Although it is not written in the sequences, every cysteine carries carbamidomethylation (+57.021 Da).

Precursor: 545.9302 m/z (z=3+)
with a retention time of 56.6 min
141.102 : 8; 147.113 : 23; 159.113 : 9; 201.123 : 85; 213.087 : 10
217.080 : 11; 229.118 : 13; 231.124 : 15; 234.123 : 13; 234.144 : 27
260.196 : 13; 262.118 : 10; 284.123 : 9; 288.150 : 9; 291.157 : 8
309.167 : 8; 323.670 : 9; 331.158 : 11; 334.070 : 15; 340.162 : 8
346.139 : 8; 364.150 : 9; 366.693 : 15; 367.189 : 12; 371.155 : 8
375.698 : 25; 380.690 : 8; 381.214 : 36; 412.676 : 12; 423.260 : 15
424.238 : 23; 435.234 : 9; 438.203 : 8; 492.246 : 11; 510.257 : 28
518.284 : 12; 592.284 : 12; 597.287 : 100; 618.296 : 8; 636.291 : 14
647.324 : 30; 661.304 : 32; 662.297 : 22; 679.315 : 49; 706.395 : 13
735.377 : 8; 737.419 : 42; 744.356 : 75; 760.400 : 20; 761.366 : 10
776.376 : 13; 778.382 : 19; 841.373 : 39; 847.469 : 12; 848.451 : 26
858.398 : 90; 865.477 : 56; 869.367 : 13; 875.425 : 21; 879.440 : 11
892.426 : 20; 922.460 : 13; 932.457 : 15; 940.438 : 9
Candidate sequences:
1) [Carbamyl]-KHPDASVNFSEFSK: 99%
Modified residues: carbamylation on the N-terminus
Formula: C72H106N20O24
Calculated mass: 1634.7689 Da
Precursor mass error: -0.1 ppm
Intensity explained: 52%
Backbone bonds with an ion: 10 of 13
Source protein: High mobility group protein B1 (HMGB1, P09429)
Order taken from the database: K1-H2, P3-A5
Peak assignments: 597.29 = y5, 858.40 = y7, 744.36 = y6, 679.32 = b6, 841.37 = y7-NH3, 381.21 = y3, 661.30 = b6-H2O, 510.26 = y4, 234.14 = y2, 147.11 = y1, 892.43 = b8, 778.38 = b7, 234.12 = internal-NF-CO, 592.28 = b5, 217.08 = internal-SE, 331.16 = b6-H2O^2, 492.25 = y4-H2O, 213.09 = internal-PD, 262.12 = internal-NF, 940.44 = y8-NH3, 364.15 = internal-FSE, 284.12 = internal-PDA, 346.14 = internal-FSE-H2O, 438.20 = b8-NH3^2, 309.17 = b2, 291.16 = b2-H2O, 340.16 = b6^2, 371.16 = internal-PDAS, 380.69 = b7-H2O^2

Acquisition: Source species: Homo sapiens. Sample conditions: strain: NB4; material: cells; medium: RPMI-1640; method: label-free nanoLC-MS/MS, Q Exactive, Top10 HCD. Cleaved with trypsin. The fragmentation method was HCD.